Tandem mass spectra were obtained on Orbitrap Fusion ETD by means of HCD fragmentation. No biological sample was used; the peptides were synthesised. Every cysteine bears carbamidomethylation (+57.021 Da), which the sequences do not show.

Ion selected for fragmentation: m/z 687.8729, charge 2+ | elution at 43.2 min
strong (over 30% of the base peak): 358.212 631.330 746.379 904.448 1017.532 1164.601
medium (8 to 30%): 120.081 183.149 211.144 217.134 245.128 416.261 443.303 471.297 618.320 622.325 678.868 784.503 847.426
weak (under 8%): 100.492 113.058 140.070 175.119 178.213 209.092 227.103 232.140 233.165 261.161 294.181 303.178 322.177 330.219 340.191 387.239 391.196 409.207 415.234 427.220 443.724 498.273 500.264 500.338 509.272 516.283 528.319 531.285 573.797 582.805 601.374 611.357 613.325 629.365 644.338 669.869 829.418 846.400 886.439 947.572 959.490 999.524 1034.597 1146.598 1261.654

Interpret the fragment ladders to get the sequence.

In neutral form, the 2+ precursor at m/z 687.8729 has a mass of 1373.731 Da.

For the y series, read from the C-terminus and start from water plus a proton (19.018):
y1 175.119: +156.101 = R
y2 232.140: +57.021 = G
y3 303.178: +71.038 = A
y4 416.261: +113.083 = L/I
y5 531.285: +115.024 = D
y6 618.320: +87.035 = S
y(n) 746.379: +128.059 = a gap (could be Q, or A + G, in either order)
y(n) 847.426: +101.047 = T
y(n) 904.448: +57.022 = G
y(n) 1017.532: +113.084 = L/I
y(n) 1164.601: +147.069 = F
y(n) 1261.654: +97.053 = P
Difference between MH+ and the last y ion: 113.08 = L/I

b series, reading in from the N-terminus, initial value a proton (1.007):
b2 211.144: +210.137 = a gap (could be L/I + P, in either order)
b3 358.212: +147.068 = F
b4 471.297: +113.085 = L/I
b5 528.319: +57.022 = G
b6 629.365: +101.046 = T
b(n) 959.490: +330.125 = unidentified residues

Together the steps give LPFLGT[128.059 Da]SDLAGR, with each open stretch written as its mass. L stands for leucine or isoleucine, which have the same mass.

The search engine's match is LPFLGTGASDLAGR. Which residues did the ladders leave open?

- GA: calculated 128.059, observed 128.059
Whole peptide: calculated 1373.730 Da, measured 1373.731.

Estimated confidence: 99%
What each peak is: 175.12 is y1, 232.14 is y2, 303.18 is y3, 416.26 is y4, 531.29 is y5, 618.32 is y6, 746.38 is y8, 847.43 is y9, 904.45 is y10, 1017.53 is y11, 509.27 is y11^2, 1164.60 is y12, 582.81 is y12^2, 1261.65 is y13, 631.33 is y13^2, 211.14 is b2, 358.21 is b3, 471.30 is b4, 528.32 is b5, 629.37 is b6, 959.49 is b10, 829.42 is y9-H2O, 886.44 is y10-H2O, 443.72 is y10-H2O^2, 999.52 is y11-H2O, 500.26 is y11-H2O^2, 1146.60 is y12-H2O, 573.80 is y12-H2O^2, 622.33 is y13-H2O^2, 611.36 is b6-H2O, 183.15 is a2, 330.22 is a3, 443.30 is a4, 601.37 is a6, 678.87 is p-H2O^2, 217.13 is int. PF-CO, 233.17 is int. FL-CO, 245.13 is int. PF, 261.16 is int. FL, 415.23 is int. PFLG, 516.28 is int. PFLGT, 120.08 is imm F